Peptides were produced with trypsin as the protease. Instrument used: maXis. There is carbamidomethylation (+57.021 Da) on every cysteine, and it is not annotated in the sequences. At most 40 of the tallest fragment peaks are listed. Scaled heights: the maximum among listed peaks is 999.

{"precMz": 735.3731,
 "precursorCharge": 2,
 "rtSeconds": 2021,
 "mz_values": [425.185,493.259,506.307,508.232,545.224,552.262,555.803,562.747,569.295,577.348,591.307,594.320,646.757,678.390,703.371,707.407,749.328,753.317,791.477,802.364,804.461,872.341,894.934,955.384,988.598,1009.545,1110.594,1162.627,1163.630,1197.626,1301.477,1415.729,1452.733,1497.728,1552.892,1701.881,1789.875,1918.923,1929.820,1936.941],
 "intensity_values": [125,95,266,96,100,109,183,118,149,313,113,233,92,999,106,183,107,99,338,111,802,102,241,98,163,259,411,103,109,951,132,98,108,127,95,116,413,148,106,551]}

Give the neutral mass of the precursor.
By the relation M = (m/z − 1.00728) × 2, M is 1468.732 Da.

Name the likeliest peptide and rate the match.
GGSASTW[Dioxidation]LTAFALR (highly likely)

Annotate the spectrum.
506.307 [y4]; 577.348 [y5]; 678.390 [y6]; 791.477 [y7]; 1009.545 [y8]; 1110.594 [y9]; 555.803 [y9^2+]; 1197.626 [y10]